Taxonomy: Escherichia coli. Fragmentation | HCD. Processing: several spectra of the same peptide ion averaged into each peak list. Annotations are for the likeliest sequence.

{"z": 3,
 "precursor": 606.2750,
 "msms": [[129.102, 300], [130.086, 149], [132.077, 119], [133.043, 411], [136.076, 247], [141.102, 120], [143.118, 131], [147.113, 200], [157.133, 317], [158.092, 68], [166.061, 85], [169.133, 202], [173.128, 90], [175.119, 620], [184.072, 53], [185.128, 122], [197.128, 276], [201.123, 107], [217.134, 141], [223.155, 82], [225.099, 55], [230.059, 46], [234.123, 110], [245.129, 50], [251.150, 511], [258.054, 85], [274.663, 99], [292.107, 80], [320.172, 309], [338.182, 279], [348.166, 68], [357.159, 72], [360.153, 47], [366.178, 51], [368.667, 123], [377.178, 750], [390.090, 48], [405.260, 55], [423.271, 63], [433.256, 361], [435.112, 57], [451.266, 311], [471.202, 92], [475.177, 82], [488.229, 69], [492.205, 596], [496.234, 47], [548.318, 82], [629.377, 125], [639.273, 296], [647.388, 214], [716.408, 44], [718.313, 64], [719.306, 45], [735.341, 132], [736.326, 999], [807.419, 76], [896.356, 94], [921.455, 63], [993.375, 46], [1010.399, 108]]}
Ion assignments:
175.119	y1
377.178	y3
492.205	y4
639.273	y5
736.326	y6
368.667	y6++
896.356	y7
1010.399	y8
251.150	b2
338.182	b3
451.266	b4
548.318	b5
274.663	b5++
647.388	b6
807.419	b7
921.455	b8
158.092	y1-NH3
360.153	y3-NH3
475.177	y4-NH3
718.313	y6-H2O
719.306	y6-NH3
993.375	y8-NH3
320.172	b3-H2O
433.256	b4-H2O
217.134	b4-H2O++
629.377	b6-H2O
223.155	a2
423.271	a4
169.133	internal PV-CO
173.128	internal SI-CO
197.128	internal PV
201.123	internal SI
225.099	internal HS
245.129	internal PF
357.159	internal PVC(+57.02)
435.112	internal C(+57.02)NC(+57.02)
471.202	internal PVC(+57.02)N
133.043	immonium C(cam)
Proposed peptide: LHSIPVC(+57.02)NC(+57.02)PFN(+0.98)SDR
Reliability: almost certain, 99%
Could also be: none
Elemental formula: C76H117N23O25S2 | Share of listed intensity explained: 75% | Bonds covered: 12 of 14 | Order not fixed by the main ion series: L1-H2, S13-D14